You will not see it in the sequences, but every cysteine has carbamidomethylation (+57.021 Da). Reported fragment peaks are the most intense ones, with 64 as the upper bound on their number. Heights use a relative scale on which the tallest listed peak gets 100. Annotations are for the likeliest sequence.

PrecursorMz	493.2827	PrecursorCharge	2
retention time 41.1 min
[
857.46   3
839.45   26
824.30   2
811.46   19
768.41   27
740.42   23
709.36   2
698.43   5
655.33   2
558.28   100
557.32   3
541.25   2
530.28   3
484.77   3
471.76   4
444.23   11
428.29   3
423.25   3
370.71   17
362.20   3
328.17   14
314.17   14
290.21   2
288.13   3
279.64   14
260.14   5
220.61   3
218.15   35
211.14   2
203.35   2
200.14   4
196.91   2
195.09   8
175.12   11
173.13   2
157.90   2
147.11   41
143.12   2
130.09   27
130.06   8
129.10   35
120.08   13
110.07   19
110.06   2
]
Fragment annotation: 147.11 y1+, 218.15 y2+, 558.28 b5+, 279.64 b5++, 655.33 b6+, 328.17 b6++, 768.41 b7+, 839.45 b8+, 129.10 y1-H2O+, 130.09 y1-NH3+, 200.14 y2-H2O+, 541.25 b5-NH3+, 530.28 a5+, 740.42 a7+, 811.46 a8+, 484.77 prec-NH3++, 211.14 internal PL
Best match: GRSAWPLAK
How sure: 95%
Runners-up: n/a
Molecular formula: C45H72N14O11
Calculated monoisotopic mass: 984.5505 Da
Share of listed intensity explained: 71%
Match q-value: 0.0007
Source protein: Cyclic nucleotide-gated channel alpha-3 (CNGA3, Q16281)
Residues: 130-138
Species: Homo sapiens
Precursor neutral mass: 984.551 Da

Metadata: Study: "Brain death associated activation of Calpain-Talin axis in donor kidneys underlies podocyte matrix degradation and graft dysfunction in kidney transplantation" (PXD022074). The sample analysed here came from Homo sapiens. Conditions of this sample: run type: fraction series; material: kidney cortex biopsy, pooled; fraction: gel slice 14. Digestion: trypsin. Tandem mass spectra were obtained on Q Exactive HF.